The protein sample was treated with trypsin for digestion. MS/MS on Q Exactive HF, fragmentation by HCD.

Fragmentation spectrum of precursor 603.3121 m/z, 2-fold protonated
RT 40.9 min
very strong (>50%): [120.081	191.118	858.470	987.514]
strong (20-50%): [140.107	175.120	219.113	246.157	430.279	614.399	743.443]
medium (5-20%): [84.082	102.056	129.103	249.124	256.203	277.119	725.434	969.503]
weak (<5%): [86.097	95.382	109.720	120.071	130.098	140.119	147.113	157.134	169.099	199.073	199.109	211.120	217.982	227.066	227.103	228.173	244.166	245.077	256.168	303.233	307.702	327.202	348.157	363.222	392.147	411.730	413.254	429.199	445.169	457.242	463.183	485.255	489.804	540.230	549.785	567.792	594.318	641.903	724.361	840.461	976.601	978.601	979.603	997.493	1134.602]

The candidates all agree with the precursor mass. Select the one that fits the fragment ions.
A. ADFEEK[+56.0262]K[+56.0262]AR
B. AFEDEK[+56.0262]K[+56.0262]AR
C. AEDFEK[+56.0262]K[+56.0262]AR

It's B: AFEDEK[+56.0262]K[+56.0262]AR.

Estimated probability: 0.90
Explained peaks: 102.056 [Imm-E]; 120.081 [Imm-F]; 175.120 [y1]; 191.118 [a2]; 219.113 [b2]; 227.066 [ED-H2O internal]; 228.173 [K[+56.0262]A-CO internal]; 245.077 [ED internal]; 246.157 [y2]; 249.124 [FE-CO internal]; 256.168 [K[+56.0262]A internal]; 277.119 [FE internal]; 307.702 [y4++]; 348.157 [b3]; 363.222 [y5-H2O++]; 392.147 [FED internal]; 413.254 [y3-NH3]; 429.199 [DEK[+56.0262] internal]; 430.279 [y3]; 445.169 [b4-H2O]; 463.183 [b4]; 485.255 [y7-H2O++]; 567.792 [y8++]; 614.399 [y4]; 725.434 [y5-H2O]; 743.443 [y5]; 840.461 [y6-H2O]; 858.470 [y6]; 969.503 [y7-H2O]; 987.514 [y7]